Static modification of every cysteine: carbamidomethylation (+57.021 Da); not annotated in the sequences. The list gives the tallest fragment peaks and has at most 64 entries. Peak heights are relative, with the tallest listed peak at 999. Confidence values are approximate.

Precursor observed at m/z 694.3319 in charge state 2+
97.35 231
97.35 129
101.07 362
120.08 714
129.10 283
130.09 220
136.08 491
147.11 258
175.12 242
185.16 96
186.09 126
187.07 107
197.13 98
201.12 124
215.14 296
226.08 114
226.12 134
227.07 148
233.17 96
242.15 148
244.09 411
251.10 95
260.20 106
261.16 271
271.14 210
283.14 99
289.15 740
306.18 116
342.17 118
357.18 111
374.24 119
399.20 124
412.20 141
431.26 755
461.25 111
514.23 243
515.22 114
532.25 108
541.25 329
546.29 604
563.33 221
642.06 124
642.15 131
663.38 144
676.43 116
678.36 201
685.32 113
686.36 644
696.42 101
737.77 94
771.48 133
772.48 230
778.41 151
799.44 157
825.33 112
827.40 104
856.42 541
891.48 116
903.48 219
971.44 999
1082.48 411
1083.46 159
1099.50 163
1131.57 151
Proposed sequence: [Formyl]-FLQDYFDGNLK - 60%
Fragment assignments:
m/z 101.07: imm Q
m/z 120.08: imm F
m/z 129.10: y(1)-H2O
m/z 130.09: y(1)-NH3
m/z 136.08: imm Y
m/z 147.11: y(1)
m/z 242.15: int(LQ)
m/z 244.09: int(QD)
m/z 260.20: y(2)
m/z 261.16: a(2)
m/z 271.14: b(2)-H2O
m/z 289.15: b(2)
m/z 357.18: int(LQD)
m/z 374.24: y(3)
m/z 399.20: b(3)-H2O
m/z 431.26: y(4)
m/z 514.23: b(4)-H2O
m/z 515.22: b(4)-NH3
m/z 541.25: y(9)-H2O^2
m/z 546.29: y(5)
m/z 685.32: prec-H2O^2
m/z 856.42: y(7)
m/z 971.44: y(8)
m/z 1082.48: y(9)-NH3
m/z 1099.50: y(9)

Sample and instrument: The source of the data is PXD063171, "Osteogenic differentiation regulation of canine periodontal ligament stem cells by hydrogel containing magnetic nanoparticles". organism=Canis lupus lupus. The digest was prepared with trypsin. For these measurements the instrument was Q Exactive.